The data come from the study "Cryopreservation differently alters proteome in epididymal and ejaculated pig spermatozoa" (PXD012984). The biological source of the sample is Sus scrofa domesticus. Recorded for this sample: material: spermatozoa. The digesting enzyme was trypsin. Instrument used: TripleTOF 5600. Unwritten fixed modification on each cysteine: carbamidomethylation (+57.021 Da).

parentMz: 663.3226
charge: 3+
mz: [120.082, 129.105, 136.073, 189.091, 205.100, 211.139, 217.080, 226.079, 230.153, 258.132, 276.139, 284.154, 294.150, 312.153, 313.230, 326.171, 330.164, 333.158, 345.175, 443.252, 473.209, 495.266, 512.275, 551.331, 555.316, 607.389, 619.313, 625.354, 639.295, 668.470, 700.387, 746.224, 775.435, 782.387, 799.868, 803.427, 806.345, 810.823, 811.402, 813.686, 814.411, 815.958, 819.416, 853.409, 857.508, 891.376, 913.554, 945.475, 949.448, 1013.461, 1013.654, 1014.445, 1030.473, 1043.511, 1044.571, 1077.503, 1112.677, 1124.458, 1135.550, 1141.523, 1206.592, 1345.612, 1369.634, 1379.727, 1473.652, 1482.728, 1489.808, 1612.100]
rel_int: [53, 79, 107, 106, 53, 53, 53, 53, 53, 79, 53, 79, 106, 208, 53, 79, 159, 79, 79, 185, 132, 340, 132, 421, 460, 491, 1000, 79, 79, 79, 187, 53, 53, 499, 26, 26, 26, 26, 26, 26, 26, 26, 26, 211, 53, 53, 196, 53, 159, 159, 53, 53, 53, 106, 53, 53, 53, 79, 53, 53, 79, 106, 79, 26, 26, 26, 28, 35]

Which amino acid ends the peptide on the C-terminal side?
Lysine (K).

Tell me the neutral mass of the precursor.
1986.946 Da; that is (m/z − 1.00728) times 3.

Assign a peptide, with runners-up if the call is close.
DTILSIGFQCAYPLDM[Oxidation]K
Match probability: 99%

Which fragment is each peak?
619.31 y(5) | 782.39 y(6) | 555.32 y(5)-64 | 853.41 y(7) | 312.15 b(3)-18 | 700.39 b(7) | 443.25 b(4) | 330.16 b(3) | 949.45 y(8)-64 | 1013.46 y(8) | 473.21 internal PLDM[Oxidation] | 512.28 b(5)-18 | 136.07 immonium Y | 294.15 y(2) | 1345.61 y(11) | 326.17 internal PLD | 333.16 internal GFQ | 625.35 b(6)-18 | 1124.46 y(9)-17 | 1206.59 b(11) | 1369.63 b(12) | 120.08 immonium F | 205.10 internal GF | 217.08 b(2) | 230.15 y(2)-64 | 276.14 y(2)-18 | 1077.50 y(9)-64 | 1135.55 b(10) | 1141.52 y(9)

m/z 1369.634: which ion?
Ion: b(12). m/z: 1369.634. Corresponds to the first 12 residues (DTILSIGFQCAY), charge 1+.

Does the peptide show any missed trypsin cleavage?
The peptide contains none.

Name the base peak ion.
The ion y(5) gives the peak at m/z 619.313; it corresponds to the last 5 residues (PLDMK), charge 1+.